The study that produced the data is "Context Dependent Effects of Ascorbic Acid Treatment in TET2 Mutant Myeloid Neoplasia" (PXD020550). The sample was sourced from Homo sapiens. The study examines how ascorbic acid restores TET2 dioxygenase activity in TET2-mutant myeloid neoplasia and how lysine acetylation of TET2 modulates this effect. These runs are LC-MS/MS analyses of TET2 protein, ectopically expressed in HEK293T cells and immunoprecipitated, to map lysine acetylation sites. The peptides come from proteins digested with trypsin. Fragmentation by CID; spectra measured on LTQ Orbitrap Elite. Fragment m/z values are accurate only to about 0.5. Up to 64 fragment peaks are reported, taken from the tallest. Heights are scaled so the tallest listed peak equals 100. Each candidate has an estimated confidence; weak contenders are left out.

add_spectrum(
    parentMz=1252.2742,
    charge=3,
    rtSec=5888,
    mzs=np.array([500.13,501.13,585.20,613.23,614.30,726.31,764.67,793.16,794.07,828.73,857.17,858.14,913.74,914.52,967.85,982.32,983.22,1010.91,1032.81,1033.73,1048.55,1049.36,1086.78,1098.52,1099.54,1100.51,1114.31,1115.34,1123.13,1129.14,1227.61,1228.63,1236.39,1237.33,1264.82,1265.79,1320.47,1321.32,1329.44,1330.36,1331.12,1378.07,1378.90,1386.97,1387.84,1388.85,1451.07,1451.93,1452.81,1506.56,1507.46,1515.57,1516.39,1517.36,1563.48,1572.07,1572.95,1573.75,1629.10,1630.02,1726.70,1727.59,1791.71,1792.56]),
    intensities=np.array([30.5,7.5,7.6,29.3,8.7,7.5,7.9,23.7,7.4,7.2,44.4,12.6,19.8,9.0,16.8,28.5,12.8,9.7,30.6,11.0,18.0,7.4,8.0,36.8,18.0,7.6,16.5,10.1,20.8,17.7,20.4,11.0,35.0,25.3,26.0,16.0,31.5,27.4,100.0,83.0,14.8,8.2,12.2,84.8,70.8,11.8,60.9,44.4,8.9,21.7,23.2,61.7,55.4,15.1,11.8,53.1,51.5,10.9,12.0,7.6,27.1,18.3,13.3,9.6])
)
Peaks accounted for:
| m/z | ion |
|---|---|
| 793.16 | y14^2+ |
| 828.73 | y15^2+ |
| 857.17 | y16^2+ |
| 913.74 | y17^2+ |
| 982.32 | y18^2+ |
| 1032.81 | y19^2+ |
| 1236.39 | y22^2+ |
| 1264.82 | y23^2+ |
| 1329.44 | y24^2+ |
| 1386.97 | y25^2+ |
| 1451.07 | y26^2+ |
| 967.85 | y26^3+ |
| 1515.57 | y27^2+ |
| 1572.07 | y28^2+ |
| 1048.55 | y28^3+ |
| 500.13 | b4 |
| 613.23 | b5 |
| 726.31 | b6 |
| 1098.52 | b9 |
| 1227.61 | b10 |
| 1726.70 | b31^2+ |
| 585.20 | a5 |
| 1114.31 | y20^2+ or b20^2+ |
| 501.13 | b4 isotope |
| 1099.54 | b9 isotope |
| 1228.63 | b10 isotope |
Call: C[Pyro-carbamidomethyl]VEQIIEKDEGPFYTHLGAGPNVAAIREIMEER
Confidence: more likely than not, 70%
Other candidates: none